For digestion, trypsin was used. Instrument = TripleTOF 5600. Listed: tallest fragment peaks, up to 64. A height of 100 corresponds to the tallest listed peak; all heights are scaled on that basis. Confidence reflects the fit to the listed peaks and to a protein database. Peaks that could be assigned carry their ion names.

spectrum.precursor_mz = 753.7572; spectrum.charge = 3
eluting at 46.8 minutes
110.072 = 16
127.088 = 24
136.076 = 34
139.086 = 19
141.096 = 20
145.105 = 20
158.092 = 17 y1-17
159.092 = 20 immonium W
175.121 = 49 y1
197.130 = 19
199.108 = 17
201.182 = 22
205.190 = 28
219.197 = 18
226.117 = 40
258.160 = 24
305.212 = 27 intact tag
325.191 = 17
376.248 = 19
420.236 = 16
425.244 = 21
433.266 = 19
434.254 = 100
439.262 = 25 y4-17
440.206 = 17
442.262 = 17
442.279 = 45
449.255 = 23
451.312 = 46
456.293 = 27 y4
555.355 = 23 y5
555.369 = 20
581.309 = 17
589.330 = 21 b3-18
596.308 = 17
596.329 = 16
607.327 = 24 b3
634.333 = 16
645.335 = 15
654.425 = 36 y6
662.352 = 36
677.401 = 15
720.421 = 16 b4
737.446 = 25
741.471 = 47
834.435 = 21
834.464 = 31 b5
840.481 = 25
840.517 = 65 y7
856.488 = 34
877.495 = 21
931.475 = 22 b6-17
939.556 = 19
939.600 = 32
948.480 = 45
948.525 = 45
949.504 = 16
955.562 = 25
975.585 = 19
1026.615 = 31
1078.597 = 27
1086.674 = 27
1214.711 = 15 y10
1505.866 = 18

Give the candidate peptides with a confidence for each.
[+304.2054]-SSQLNNPQFVWVVPALR
Conf.: 99%

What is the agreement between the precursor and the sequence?
The m/z should be 753.7566 in theory, so the error is +0.9 ppm.

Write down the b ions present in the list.
b3, b4 and b5.

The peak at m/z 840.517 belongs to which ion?
For m/z 840.517, the assignment is y7: the last 7 residues (WVVPALR), charge 1+.

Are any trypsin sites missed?
No.